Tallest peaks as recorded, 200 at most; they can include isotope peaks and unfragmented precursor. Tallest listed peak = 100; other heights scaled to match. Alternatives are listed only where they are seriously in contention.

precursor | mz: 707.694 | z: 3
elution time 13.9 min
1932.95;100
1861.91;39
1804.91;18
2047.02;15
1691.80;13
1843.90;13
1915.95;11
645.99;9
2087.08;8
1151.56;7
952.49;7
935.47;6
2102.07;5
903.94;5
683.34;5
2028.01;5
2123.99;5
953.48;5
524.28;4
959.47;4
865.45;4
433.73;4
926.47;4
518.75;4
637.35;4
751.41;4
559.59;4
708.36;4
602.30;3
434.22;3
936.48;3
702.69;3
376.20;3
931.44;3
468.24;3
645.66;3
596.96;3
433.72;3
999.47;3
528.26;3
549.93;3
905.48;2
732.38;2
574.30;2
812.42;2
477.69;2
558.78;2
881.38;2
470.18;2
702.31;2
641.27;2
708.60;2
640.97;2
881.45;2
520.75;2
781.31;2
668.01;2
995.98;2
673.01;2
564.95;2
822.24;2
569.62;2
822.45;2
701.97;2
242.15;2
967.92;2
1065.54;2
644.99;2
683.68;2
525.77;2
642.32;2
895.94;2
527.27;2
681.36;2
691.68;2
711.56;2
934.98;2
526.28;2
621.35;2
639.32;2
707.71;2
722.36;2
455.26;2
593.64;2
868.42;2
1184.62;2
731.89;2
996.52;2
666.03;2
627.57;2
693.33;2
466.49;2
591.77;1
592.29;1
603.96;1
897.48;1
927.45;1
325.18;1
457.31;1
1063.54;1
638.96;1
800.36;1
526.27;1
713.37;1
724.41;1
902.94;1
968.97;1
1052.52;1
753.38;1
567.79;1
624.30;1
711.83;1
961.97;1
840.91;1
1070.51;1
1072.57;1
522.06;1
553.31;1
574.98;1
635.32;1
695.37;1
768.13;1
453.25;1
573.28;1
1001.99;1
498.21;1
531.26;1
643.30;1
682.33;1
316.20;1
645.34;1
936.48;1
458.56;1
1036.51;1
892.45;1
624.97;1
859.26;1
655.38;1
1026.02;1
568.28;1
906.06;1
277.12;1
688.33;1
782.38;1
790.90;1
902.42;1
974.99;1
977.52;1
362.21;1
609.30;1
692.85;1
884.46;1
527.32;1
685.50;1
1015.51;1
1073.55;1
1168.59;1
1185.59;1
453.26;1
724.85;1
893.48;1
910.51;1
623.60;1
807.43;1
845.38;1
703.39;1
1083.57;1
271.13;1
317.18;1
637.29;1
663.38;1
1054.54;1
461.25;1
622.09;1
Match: THTIAINNANTFQHQLGALG, probability 35%
Labelled peaks: b18 = 1932.95, b17 = 1861.91, b16 = 1804.91, b15 = 1691.80, b17-H2O = 1843.90, b18-NH3 = 1915.95, b11 = 1151.56, b19-H2O = 2028.01, b5 = 524.28, b8 = 865.45, b6 = 637.35, b7 = 751.41, b7++ = 376.20, y3-H2O = 242.15, b10++ = 525.77, y10-H2O++ = 527.27, b10++ isotope = 526.27, b16++ = 902.94, y7 = 695.37, b4 = 453.25, y19-NH3++ = 1001.99, b9 = 936.48, b14++ = 782.38, y15-NH3++ = 790.90, y11-NH3 = 1168.59, y11 = 1185.59, y4 = 317.18, y10-NH3 = 1054.54

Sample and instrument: The protease used was trypsin. For these measurements the instrument was timsTOF Pro and fragmentation was done by CID.